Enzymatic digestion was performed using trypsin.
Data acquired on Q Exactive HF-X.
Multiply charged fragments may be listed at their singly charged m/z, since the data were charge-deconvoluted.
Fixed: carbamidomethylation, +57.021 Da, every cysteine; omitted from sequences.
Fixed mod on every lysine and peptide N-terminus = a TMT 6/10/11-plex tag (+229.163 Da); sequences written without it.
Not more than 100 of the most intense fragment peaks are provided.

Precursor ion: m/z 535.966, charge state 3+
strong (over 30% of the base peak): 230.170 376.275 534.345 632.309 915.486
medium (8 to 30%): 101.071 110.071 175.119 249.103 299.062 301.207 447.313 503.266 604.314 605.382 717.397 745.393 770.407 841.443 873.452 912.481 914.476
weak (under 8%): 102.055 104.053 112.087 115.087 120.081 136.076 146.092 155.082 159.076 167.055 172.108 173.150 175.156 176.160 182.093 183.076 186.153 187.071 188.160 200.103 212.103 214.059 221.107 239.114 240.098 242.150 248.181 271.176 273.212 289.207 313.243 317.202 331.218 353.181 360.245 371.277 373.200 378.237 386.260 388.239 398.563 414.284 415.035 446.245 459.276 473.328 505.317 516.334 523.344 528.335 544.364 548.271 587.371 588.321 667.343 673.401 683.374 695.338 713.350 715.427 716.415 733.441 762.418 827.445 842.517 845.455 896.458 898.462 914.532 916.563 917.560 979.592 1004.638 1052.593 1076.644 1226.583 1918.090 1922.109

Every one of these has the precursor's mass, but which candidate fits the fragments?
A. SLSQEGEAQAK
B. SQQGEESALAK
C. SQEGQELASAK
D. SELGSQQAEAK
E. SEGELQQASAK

The peptide is SEGELQQASAK (E). Matched ions (b and y): 3 for A, 3 for B, 5 for C, 4 for D and 11 for E.

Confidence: very strong
Annotated peaks: y1 +K (376.275), y2 +A (447.313), y3 +S (534.345), y4 +A (605.382), y5 +Q (733.441), b1 +S (317.202), b2 +E (446.245), b3 +G (503.266), b4 +E (632.309), b5 +L (745.393), b6 +Q (873.452), y3-H2O (516.334), y4-H2O (587.371), y5-H2O (715.427), y5-NH3 (716.415), a1 (289.207), a4 (604.314), a5 (717.397), a6 (845.455), internal AS (159.076), internal QA-CO (172.108), internal EG (187.071), internal QA (200.103), internal LQ (242.150), immonium Q (101.071), immonium E (102.055), intact tag (230.170)